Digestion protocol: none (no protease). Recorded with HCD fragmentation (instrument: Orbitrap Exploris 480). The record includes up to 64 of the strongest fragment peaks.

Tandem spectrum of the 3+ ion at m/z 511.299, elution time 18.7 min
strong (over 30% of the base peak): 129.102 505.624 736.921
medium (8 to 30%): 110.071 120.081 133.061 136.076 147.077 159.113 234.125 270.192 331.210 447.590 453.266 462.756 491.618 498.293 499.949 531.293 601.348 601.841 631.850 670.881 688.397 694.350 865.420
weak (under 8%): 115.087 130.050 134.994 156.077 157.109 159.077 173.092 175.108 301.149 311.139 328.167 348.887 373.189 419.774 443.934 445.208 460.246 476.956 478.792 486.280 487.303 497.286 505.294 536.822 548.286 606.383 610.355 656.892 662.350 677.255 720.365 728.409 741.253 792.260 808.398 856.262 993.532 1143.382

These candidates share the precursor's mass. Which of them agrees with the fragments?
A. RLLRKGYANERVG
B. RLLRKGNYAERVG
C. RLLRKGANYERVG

Choice B, RLLRKGNYAERVG.

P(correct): 99%
What each peak is: 136.076 [Y immonium], 175.108 [y(2)], 270.192 [b(2)], 331.210 [y(3)], 419.774 [b(7) 2+], 460.246 [y(4)], 505.294 [precursor-H2O 3+], 505.624 [precursor-NH3 3+], 531.293 [y(5)], 536.822 [b(9) 2+], 601.348 [b(10) 2+], 631.850 [y(11) 2+], 670.881 [b(11)-NH3 2+], 688.397 [y(12) 2+], 694.350 [y(6)], 808.398 [y(7)], 865.420 [y(8)]